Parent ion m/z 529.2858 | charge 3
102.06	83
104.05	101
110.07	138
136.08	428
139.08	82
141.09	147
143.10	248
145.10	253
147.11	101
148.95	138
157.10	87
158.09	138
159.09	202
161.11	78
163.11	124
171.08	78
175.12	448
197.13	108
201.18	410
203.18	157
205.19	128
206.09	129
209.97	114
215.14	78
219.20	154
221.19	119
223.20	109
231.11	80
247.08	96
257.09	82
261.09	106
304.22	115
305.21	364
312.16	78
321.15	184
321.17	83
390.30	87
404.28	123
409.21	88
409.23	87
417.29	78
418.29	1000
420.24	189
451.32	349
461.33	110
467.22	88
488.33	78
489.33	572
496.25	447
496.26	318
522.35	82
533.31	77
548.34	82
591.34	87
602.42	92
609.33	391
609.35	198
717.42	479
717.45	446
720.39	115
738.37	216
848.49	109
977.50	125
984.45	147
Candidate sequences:
1) [iTRAQ8plex]-LALDMEISAYR [0.99]
Calculated monoisotopic mass: 1584.8488 Da | Matched intensity: 47% | Backbone bonds with an ion: 9 of 10 | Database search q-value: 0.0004 | Neutral mass: 1584.836 Da
Annotation:
| m/z | ion |
|---|---|
| 104.05 | imm(M) |
| 136.08 | imm(Y) |
| 158.09 | y1-NH3 |
| 175.12 | y1 |
| 261.09 | int ME |
| 305.21 | whole tag |
| 321.15 | y2-NH3 |
| 390.30 | a1 |
| 409.21 | y3 |
| 418.29 | b1 |
| 489.33 | b2 |
| 496.25 | y4 |
| 591.34 | y5-H2O |
| 602.42 | b3 |
| 609.33 | y5 |
| 717.45 | b4 |
| 738.37 | y6 |
| 848.49 | b5 |
| 977.50 | b6 |
| 984.45 | y8 |

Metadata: This sample is of Felis catus origin. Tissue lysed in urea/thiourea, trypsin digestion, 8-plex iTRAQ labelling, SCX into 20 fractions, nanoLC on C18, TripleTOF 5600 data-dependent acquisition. Recorded for this sample: time: 7 days post-infection. Digestion protease: trypsin. Analysis was carried out on TripleTOF 5600.